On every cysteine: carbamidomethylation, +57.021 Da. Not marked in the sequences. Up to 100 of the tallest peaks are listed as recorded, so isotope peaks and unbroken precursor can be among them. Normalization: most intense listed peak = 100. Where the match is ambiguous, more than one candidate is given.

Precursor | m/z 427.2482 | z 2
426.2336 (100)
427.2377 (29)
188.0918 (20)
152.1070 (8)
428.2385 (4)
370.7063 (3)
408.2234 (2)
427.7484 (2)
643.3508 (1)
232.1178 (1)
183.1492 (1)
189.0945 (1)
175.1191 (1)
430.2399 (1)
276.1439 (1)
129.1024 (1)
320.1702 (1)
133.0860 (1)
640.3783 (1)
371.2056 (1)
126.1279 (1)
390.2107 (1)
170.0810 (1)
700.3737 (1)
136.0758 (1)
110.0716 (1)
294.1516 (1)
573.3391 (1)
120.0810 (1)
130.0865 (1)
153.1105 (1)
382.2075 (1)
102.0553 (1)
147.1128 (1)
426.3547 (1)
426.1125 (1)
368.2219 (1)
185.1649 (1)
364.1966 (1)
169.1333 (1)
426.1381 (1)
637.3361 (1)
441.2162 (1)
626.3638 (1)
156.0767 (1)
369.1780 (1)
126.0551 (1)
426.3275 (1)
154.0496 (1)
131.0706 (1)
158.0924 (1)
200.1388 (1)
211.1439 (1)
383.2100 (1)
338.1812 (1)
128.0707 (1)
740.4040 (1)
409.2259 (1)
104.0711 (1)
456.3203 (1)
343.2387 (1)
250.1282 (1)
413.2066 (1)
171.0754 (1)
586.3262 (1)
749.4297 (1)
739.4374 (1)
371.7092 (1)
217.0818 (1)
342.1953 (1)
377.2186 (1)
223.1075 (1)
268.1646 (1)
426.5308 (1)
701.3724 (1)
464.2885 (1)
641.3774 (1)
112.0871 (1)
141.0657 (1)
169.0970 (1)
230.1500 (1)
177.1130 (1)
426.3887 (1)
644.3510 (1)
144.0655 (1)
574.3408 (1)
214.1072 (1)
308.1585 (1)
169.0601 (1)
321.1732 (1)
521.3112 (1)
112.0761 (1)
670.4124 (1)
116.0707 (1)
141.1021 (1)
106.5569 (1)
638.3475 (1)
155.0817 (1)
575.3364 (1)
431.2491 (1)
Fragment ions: 175.12 (y1 +R); 430.24 (y4 +PSA); 626.36 (y5 +K[Crotonyl]); 739.44 (y6 +L); 521.31 (b4); 158.09 (y1-NH3); 413.21 (y4-NH3); 200.14 (a2); 112.09 (immonium R-NH3)
Candidates:
- NLK[Crotonyl]PSAR | good, 90%
Chemical formula: C37H64N12O11
Calculated mass: 852.4818 Da
Cleavages seen: 5 of 6
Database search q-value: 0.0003
Protein's organism: Escherichia coli
Neutral mass: 852.482 Da
Residues the ladder does not order: S5-A6

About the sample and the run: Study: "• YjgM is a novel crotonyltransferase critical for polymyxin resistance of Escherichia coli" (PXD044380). Sample species: Escherichia coli. Conditions of this sample: material: whole-cell protein; genotype: wild type; extract: crotonyl-lysine peptide enrichment. Digestion protease: trypsin. Note that the data were acquired on Q Exactive with HCD fragmentation.